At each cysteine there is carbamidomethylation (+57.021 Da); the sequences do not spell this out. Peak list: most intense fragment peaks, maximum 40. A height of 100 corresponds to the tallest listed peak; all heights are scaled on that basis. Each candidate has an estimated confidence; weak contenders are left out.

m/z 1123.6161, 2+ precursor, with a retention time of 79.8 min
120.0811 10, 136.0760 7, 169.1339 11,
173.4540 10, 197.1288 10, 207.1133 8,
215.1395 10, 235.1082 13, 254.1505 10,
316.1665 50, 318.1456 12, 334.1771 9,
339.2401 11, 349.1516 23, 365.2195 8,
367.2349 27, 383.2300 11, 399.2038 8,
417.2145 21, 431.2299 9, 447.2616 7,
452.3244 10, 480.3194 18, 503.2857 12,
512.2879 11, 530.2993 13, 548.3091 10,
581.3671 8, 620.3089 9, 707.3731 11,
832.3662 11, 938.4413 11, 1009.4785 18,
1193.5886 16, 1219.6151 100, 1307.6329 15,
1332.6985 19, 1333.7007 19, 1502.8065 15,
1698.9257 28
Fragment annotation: 503.2857 = y4; 707.3731 = y6; 938.4413 = y8; 1009.4785 = y9; 1219.6151 = y11; 1332.6985 = y12; 1502.8065 = y14; 1698.9257 = y16; 235.1082 = b2; 334.1771 = b3; 447.2616 = b4; 548.3091 = b5; 316.1665 = b3-H2O; 530.2993 = b5-H2O; 207.1133 = a2; 169.1339 = internal PV-CO; 197.1288 = internal PV; 215.1395 = internal LT; 254.1505 = internal PVG; 367.2349 = internal PVGL; 480.3194 = internal PVGLL; 120.0811 = immonium F; 1333.7007 = y12 isotope
Sequences that fit:
  FSVLTPVGLLPIACAGFDIQK (confident)
Elemental formula: C105H168N24O28S | Calculated mass: 2245.2181 Da | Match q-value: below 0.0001 | Order taken from the database: F1-S2, P6-V7, G8-L9, P11-I12, C14-A15, G16-F17, D18-K21

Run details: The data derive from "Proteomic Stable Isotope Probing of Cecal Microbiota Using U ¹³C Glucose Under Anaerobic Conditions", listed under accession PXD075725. Sample details: organism: mouse cecal microbiota; treatment: 100% U-13C glucose labelling; medium: deoxygenated M9 medium with 0.3 g/L sodium thioglycolate; setting: anaerobic incubation. Peptides were generated by digestion with trypsin. Which instrument and fragmentation? Orbitrap Fusion Lumos and HCD.